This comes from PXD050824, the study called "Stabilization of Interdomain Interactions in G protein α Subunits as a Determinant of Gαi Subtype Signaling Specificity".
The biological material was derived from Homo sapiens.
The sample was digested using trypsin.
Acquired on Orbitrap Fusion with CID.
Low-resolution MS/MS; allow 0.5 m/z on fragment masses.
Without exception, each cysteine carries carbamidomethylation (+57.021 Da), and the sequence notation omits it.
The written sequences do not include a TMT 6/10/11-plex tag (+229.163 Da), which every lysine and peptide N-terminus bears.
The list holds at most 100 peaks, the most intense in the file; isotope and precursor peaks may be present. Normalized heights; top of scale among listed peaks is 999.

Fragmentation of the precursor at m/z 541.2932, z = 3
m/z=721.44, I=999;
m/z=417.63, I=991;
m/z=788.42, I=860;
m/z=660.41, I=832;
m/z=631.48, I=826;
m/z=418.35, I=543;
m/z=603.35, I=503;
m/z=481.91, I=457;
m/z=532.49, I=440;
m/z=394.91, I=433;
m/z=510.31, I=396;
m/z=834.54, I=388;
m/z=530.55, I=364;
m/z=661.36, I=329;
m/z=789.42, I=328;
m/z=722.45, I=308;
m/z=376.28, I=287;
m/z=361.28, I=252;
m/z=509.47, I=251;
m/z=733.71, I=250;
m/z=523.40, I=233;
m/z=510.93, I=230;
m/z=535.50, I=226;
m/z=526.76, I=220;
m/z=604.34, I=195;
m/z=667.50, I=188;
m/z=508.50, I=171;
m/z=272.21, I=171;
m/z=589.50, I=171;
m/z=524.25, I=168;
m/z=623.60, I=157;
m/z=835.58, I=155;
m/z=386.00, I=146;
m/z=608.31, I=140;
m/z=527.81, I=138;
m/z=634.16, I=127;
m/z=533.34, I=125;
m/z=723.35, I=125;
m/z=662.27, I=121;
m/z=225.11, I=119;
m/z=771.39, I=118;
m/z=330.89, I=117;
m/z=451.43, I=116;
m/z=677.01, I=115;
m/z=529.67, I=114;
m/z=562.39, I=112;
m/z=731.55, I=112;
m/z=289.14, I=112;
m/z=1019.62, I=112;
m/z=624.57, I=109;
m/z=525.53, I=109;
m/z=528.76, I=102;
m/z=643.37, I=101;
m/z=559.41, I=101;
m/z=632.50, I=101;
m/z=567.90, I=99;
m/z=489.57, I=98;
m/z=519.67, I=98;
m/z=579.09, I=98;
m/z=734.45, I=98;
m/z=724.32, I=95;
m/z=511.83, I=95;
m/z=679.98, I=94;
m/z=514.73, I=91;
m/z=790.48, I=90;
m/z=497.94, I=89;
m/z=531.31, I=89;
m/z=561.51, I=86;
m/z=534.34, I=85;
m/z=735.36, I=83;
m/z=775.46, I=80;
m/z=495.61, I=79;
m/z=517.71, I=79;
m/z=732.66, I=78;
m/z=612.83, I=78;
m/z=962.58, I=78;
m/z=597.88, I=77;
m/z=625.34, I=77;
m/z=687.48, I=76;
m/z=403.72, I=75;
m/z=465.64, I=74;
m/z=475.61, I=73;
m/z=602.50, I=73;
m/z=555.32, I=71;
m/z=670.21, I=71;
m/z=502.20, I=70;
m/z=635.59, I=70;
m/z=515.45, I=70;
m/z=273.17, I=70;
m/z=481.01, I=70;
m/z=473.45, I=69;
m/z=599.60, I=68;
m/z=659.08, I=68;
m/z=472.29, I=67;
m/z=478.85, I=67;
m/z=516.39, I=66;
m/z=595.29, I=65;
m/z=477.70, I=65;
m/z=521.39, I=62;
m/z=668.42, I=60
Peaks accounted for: y2-17 = 272.21; y2 = 289.14; y5^2 = 330.89; y6^2 = 394.91; b5^2 = 417.63; y7^2 = 451.43; b6^2 = 481.91; b7^2 = 510.31; parent-18^3 = 535.50; y4 = 603.35; y4 M+1 = 604.34; b3 = 608.31; y5-17 = 643.37; y5 = 660.41; y5 M+1 = 661.36; b9^2 = 667.50; b4 = 721.44; b4 M+1 = 722.45; y6-17 = 771.39; y6 = 788.42; y6 M+1 = 789.42; b5 = 834.54; b5 M+1 = 835.58; b6 = 962.58; b7 = 1019.62
Candidate: YTNLLQGWQNR
Estimated probability: 0.99
Share of listed intensity explained: 47%
Protein match: Oxysterol-binding protein-related protein 10 (OSBPL10, Q9BXB5)
Protein positions: 84-94
Taxon: Homo sapiens
Precursor neutral mass: 1620.858 Da